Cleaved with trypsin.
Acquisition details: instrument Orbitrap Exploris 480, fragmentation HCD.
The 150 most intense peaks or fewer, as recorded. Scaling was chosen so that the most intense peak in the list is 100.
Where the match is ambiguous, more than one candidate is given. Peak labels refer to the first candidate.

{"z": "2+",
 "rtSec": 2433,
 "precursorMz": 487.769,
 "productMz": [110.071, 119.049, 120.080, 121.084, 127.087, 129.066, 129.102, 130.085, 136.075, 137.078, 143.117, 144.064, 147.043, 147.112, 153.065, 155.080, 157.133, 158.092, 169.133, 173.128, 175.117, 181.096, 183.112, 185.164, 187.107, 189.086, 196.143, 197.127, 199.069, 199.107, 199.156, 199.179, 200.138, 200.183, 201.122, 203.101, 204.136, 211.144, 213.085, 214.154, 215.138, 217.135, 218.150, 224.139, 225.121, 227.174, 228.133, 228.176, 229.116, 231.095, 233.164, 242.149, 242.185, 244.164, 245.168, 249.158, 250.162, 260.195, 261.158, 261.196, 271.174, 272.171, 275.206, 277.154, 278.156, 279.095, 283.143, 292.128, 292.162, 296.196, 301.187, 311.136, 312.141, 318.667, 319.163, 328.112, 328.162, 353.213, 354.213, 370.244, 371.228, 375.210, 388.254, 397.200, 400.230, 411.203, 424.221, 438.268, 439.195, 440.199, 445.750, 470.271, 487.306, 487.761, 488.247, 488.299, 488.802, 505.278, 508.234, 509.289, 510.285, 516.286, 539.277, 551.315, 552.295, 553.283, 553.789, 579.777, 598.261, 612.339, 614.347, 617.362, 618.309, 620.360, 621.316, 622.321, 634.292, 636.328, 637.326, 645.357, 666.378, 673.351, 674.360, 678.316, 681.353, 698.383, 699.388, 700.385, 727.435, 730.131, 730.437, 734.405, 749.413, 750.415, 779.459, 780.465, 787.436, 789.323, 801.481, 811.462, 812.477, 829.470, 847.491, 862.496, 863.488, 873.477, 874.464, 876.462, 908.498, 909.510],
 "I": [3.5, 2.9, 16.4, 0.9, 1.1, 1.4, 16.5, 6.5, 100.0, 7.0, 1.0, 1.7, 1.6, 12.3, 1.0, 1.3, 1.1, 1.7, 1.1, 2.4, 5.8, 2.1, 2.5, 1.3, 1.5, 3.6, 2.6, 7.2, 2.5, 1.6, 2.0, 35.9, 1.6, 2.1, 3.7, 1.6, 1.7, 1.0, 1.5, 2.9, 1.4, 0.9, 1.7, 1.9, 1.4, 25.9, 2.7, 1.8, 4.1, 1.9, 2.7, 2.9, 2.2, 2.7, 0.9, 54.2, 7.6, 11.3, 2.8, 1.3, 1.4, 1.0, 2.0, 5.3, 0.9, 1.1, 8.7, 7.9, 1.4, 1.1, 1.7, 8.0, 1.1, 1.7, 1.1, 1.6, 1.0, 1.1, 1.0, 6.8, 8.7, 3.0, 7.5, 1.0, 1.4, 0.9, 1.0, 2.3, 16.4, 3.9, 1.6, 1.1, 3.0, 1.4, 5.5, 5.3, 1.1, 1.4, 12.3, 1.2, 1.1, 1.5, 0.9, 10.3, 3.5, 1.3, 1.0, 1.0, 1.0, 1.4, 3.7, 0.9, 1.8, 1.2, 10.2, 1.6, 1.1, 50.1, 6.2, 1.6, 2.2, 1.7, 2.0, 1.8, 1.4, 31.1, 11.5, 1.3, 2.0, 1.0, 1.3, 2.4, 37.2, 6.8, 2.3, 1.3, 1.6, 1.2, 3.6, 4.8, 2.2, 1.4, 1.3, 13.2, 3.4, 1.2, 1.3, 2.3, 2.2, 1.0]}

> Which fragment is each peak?
147.11 is y1 +K; 260.20 is y2 +L; 388.25 is y3 +Q; 551.32 is y4 +Y; 698.38 is y5 +F; 811.46 is y6 +I; 277.15 is b2 +YI; 424.22 is b3 +F; 129.10 is y1-H2O; 130.09 is y1-NH3; 242.19 is y2-H2O; 370.24 is y3-H2O; 371.23 is y3-NH3; 681.35 is y5-NH3; 249.16 is a2; 439.20 is internal FYQ; 120.08 is F immonium; 136.08 is Y immonium; 121.08 is F immonium isotope; 137.08 is Y immonium isotope; 250.16 is a2 isotope; 261.20 is y2 isotope; 278.16 is b2 isotope; 440.20 is internal FYQ isotope; 699.39 is y5 isotope; 700.39 is y5 2nd isotope

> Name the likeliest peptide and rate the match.
YIFYQLK
Confidence in the match: 99%
Next best: nothing close

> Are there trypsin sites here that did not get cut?
None were missed.